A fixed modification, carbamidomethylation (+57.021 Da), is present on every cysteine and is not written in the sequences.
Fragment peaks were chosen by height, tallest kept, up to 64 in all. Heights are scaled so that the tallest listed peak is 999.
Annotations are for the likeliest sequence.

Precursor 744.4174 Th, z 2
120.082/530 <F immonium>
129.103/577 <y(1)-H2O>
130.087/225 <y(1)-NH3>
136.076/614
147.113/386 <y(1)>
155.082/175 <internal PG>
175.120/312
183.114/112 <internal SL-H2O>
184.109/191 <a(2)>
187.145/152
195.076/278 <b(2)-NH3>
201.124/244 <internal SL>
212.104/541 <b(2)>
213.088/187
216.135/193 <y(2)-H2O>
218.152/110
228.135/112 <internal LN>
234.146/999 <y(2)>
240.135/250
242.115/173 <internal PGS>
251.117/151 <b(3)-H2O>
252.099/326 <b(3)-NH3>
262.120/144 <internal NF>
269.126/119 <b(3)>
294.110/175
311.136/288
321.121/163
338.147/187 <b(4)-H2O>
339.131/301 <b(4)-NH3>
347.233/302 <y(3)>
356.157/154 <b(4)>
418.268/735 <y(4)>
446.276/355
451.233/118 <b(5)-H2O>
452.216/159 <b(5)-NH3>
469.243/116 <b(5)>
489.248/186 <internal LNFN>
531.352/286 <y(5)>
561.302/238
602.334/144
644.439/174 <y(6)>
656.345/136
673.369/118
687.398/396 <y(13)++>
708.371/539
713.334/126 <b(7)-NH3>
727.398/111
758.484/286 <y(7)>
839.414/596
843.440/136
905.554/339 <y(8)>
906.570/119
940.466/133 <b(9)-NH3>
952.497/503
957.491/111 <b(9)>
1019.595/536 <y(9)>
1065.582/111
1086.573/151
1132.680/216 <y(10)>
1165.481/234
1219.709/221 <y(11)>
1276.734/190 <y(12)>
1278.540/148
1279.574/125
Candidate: NPGSLNFNLIAISK
Probability: 0.99
Precursor error: +3.9 ppm | Matched intensity: 64% | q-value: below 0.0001 | Measured neutral mass: 1486.820 Da | Order not shown by the fragments: none

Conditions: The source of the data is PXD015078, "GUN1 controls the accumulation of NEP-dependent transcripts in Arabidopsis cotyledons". The sample was obtained from Arabidopsis thaliana. The peptides result from digestion with trypsin. The instrument in this experiment was Q Exactive.